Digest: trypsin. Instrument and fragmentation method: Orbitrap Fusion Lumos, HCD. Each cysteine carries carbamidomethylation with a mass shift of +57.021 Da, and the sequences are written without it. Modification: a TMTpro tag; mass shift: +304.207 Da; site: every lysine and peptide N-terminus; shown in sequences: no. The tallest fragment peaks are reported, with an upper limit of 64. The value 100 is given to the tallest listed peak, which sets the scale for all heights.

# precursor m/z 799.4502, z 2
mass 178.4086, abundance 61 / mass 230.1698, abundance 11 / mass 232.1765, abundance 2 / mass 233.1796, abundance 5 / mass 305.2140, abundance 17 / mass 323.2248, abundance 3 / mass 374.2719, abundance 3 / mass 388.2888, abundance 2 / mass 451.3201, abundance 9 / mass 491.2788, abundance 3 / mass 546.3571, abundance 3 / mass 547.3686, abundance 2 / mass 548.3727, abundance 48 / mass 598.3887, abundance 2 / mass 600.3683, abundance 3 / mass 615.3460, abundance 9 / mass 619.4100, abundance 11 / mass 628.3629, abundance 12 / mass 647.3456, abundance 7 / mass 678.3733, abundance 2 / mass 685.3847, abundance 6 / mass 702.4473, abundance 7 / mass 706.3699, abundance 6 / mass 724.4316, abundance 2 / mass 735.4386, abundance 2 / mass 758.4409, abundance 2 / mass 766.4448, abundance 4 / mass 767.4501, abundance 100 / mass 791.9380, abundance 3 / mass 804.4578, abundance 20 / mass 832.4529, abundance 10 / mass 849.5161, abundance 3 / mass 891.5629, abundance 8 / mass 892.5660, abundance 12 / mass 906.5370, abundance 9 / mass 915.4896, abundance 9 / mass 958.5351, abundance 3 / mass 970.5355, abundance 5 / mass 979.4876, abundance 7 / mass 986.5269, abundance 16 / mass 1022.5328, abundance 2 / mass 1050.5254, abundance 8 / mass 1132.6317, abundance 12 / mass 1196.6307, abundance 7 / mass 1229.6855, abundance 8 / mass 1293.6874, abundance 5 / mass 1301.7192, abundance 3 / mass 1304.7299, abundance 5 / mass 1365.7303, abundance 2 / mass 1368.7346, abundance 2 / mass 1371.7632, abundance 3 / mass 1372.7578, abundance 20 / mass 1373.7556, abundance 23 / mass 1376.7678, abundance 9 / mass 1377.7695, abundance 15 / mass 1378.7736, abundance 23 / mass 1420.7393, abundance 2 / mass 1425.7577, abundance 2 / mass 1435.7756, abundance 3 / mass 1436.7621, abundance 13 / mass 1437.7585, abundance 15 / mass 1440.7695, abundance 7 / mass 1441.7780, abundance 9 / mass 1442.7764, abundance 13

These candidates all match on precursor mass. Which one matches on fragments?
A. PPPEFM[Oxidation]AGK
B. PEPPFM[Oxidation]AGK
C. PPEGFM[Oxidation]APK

Option C, PPEGFM[Oxidation]APK.

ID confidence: 0.99
Identified fragments: {"whole tag": 305.2140, "a1": 374.2719, "y1": 451.3201, "y2": 548.3727, "a3": 600.3683, "y3": 619.4100, "b3": 628.3629, "b4": 685.3847, "y4-64": 702.4473, "y4": 766.4448, "parent-64^2": 767.4501, "a5": 804.4578, "b5": 832.4529, "y5-64": 849.5161, "y6-64": 906.5370, "b6-64": 915.4896, "y6": 970.5355, "b6": 979.4876, "b7-64": 986.5269, "a7": 1022.5328, "b7": 1050.5254, "y8-64": 1132.6317, "y8": 1196.6307}